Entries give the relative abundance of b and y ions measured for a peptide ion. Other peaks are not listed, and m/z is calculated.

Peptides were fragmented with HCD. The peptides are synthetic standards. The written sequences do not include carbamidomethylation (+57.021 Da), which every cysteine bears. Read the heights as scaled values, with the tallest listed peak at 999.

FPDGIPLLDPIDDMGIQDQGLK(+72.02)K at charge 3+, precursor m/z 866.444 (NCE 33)
```text
  147.113,717 (y1)
  347.229,865 (y2)
  417.177,320 (b4)
  517.334,482 (y4)
  530.261,599 (b5)
  645.393,232 (y5)
  740.398,448 (b7)
  760.420,605 (y6)
  888.479,680 (y7)
  968.509,999 (b9)
  1001.563,219 (y8)
  1058.584,592 (y9)
  1189.625,279 (y10)
  1408.699,341 (b13)
  1419.678,265 (y12)
```

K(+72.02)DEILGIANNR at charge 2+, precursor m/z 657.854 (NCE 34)
```text
  175.119,181 (y1)
  289.162,32 (y2)
  316.150,480 (b2)
  403.205,70 (y3)
  445.193,771 (b3)
  474.242,358 (y4)
  558.277,142 (b4)
  587.326,118 (y5)
  644.347,999 (y6)
  671.361,19 (b5)
  728.383,25 (b6)
  757.432,972 (y7)
  870.516,304 (y8)
  999.558,311 (y9)
  1114.585,217 (y10)
```

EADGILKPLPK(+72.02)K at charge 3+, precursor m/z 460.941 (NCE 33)
```text
  147.113,130 (y1)
  201.087,25 (b2)
  222.644,38 (y3(2+))
  327.713,46 (y5(2+))
  347.229,135 (y2)
  391.760,81 (y6(2+))
  444.282,999 (y3)
  448.302,8 (y7(2+))
  504.844,12 (y8(2+))
  533.355,64 (y9(2+))
  557.366,78 (y4)
  590.869,69 (y10(2+))
  626.387,14 (y11(2+))
  654.419,452 (y5)
  782.513,87 (y6)
  895.598,51 (y7)
```

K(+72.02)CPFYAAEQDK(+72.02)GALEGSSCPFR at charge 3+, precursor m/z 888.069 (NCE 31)
```text
  175.119,999 (y1)
  384.673,46 (b5(2+))
  419.240,285 (y3)
  458.207,163 (b3)
  605.275,103 (b4)
  641.774,23 (b10(2+))
  666.303,38 (y5)
  741.832,46 (b11(2+))
  768.339,107 (b5)
  810.356,375 (y7)
  1039.455,18 (b8)
  1180.542,254 (y11)
  1231.541,73 (y21(2+))
  1623.743,37 (y14)
```

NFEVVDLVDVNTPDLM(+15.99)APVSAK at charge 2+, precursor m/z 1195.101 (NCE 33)
```text
  147.113,716 (y1)
  262.119,814 (b2)
  391.161,999 (b3)
  490.230,804 (b4)
  501.303,841 (y5)
  572.340,232 (y6)
  589.298,268 (b5)
  1044.539,321 (y10)
  1145.587,268 (y11)
```

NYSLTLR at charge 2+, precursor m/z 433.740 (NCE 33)
```text
  175.119,325 (y1)
  278.114,84 (b2)
  288.203,96 (y2)
  365.146,16 (b3)
  389.251,358 (y3)
  502.335,294 (y4)
  589.367,999 (y5)
  752.430,74 (y6)
```

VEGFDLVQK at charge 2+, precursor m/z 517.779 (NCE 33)
```text
  147.113,140 (y1)
  229.118,518 (b2)
  244.166,5 (y4(2+))
  275.171,346 (y2)
  286.140,91 (b3)
  374.240,241 (y3)
  375.213,11 (y6(2+))
  433.208,246 (b4)
  468.245,5 (y8(2+))
  487.324,201 (y4)
  548.235,8 (b5)
  602.351,193 (y5)
  661.319,51 (b6)
  806.441,999 (y7)
  935.483,396 (y8)
```

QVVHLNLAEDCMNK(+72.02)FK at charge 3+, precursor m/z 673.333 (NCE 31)
```text
  147.113,999 (y1)
  228.134,148 (b2)
  294.181,371 (y2)
  346.198,94 (b6(2+))
  370.194,41 (y5(2+))
  494.297,246 (y3)
  577.346,321 (b5)
  607.763,94 (y9(2+))
  608.340,847 (y4)
  691.389,437 (b6)
  705.829,28 (b12(2+))
  739.381,758 (y5)
  804.473,361 (b7)
  875.510,184 (b8)
  895.932,112 (y14(2+))
  945.466,345 (y15(2+))
  1004.552,130 (b9)
```

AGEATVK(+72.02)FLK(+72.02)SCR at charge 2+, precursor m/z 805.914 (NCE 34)
```text
  129.066,283 (b2)
  175.119,999 (y1)
  258.108,997 (b3)
  329.146,202 (b4)
  430.193,236 (b5)
```

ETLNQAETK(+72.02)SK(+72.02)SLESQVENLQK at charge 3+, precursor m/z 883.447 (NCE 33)
```text
  147.113,299 (y1)
  231.098,104 (b2)
  275.171,287 (y2)
  388.255,156 (y3)
  458.225,58 (b4)
  502.298,421 (y4)
  586.283,127 (b5)
  631.341,452 (y5)
  657.320,156 (b6)
  730.409,423 (y6)
  731.357,999 (b12(2+))
  786.363,187 (b7)
  858.468,132 (y7)
  887.411,72 (b8)
  945.500,712 (y8)
  1074.543,549 (y9)
  1087.527,102 (b9)
  1174.559,150 (b10)
  1187.627,220 (y10)
  1274.659,447 (y11)
  1474.775,100 (y12)
  1561.807,94 (y13)
```